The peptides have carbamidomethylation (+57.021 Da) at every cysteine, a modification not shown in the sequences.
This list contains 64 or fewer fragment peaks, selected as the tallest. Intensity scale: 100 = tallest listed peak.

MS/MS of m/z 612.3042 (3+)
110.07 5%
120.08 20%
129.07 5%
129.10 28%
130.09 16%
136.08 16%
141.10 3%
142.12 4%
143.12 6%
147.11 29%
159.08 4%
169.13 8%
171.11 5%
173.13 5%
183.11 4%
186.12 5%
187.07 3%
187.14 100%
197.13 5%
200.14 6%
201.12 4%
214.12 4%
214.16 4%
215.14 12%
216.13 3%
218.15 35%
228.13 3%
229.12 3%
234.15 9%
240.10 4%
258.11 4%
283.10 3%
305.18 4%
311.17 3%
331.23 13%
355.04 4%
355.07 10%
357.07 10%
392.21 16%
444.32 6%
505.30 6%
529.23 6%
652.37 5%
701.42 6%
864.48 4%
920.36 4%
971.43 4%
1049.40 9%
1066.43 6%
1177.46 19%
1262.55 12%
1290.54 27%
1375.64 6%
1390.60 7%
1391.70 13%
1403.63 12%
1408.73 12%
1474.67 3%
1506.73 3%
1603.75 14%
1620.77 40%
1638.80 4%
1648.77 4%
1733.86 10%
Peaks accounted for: 147.11: y(1) +K, 218.15: y(2) +A, 331.23: y(3) +I, 444.32: y(4) +L, 701.42: y(6) +EQ, 864.48: y(7) +Y, 1408.73: y(11), 1620.77: y(13) +N[Ammonia-loss]D, 1733.86: y(14) +L, 215.14: b(2) +TL, 971.43: b(8), 129.10: y(1)-H2O, 130.09: y(1)-NH3, 200.14: y(2)-H2O, 201.12: y(2)-NH3, 1391.70: y(11)-NH3, 1506.73: y(12)-NH3, 1603.75: y(13)-NH3, 197.13: b(2)-H2O, 187.14: a(2), 240.10: int(QE-H2O), 258.11: int(QE), 136.08: Y immonium
Interpretation: TLN[Ammonia-loss]DMRQEYEQLIAK
Reliability: speculative, 35%
Next best: TLNDMRQ[Ammonia-loss]EYEQLIAK (speculative, 25%); other (tentative, 40%)
Observed mass: 1833.891 Da

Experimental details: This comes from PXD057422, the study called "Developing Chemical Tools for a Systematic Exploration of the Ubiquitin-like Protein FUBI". The sample analysed here came from Homo sapiens. Experimental condition: strain: HEK293T; material: cell lysate pulldown; extract: neutravidin affinity pulldown. Digestion protease: trypsin. Tandem mass spectra were obtained on Orbitrap Exploris 480. The peak lists were processed by MaxQuant, which moves fragments of known charge to their 1+ m/z.